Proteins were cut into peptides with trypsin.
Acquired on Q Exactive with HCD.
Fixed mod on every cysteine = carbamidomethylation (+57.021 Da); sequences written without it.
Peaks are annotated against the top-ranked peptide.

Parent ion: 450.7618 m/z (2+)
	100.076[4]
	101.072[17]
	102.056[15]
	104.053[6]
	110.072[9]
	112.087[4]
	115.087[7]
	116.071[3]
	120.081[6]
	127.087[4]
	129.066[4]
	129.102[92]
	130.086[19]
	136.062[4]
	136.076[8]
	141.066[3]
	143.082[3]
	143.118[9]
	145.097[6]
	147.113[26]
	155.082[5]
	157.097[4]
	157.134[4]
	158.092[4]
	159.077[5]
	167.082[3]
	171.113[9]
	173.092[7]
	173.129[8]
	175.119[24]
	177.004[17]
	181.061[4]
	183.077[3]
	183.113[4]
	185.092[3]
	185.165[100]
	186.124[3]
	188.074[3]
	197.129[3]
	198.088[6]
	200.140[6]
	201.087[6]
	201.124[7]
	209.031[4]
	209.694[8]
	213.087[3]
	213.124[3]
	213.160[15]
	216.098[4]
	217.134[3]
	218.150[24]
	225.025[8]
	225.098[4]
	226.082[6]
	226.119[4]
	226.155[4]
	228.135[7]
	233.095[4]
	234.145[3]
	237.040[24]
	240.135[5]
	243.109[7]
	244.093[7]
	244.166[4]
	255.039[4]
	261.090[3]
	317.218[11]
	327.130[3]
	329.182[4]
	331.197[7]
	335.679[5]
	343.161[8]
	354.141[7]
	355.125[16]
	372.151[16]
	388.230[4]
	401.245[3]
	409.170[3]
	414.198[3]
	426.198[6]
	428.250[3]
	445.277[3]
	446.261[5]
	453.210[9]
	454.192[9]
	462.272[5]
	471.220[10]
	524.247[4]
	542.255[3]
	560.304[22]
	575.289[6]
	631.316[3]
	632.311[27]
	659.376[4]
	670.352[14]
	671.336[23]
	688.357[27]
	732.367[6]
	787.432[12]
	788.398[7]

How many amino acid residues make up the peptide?
It has 8 residues.

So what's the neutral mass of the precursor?
With 1.00728 as the proton mass, (m/z − 1.00728) × 2 = 899.509 Da.

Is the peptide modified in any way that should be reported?
No, none to report.

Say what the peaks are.
m/z 147.113: y1
m/z 218.150: y2
m/z 317.218: y3
m/z 446.261: y4
m/z 560.304: y5
m/z 688.357: y6
m/z 787.432: y7
m/z 213.160: b2
m/z 129.102: y1-H2O
m/z 130.086: y1-NH3
m/z 200.140: y2-H2O
m/z 201.124: y2-NH3
m/z 428.250: y4-H2O
m/z 670.352: y6-H2O
m/z 671.336: y6-NH3
m/z 335.679: y6-H2O^2
m/z 185.165: a2
m/z 343.161: int NEV
m/z 354.141: int QNE-H2O
m/z 372.151: int QNE
m/z 414.198: int NEVA
m/z 471.220: int VQNE
m/z 101.072: immonium Q
m/z 102.056: immonium E

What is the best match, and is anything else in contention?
{"LVQNEVAK": "confident, 99%"}

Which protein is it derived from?
peptidylprolyl isomerase (A0A1I8GN01), residues 741 to 748 (not unique: other genes encoding it, 3).

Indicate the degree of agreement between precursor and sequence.
The calculated value is m/z 450.7611, and the resulting error is +1.6 ppm.

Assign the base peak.
Identity of m/z 185.165: a2 - the first 2 residues (LV), charge 1+, minus CO.

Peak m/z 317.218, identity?
At m/z 317.218: y3, corresponding to the last 3 residues (VAK), charge 1+.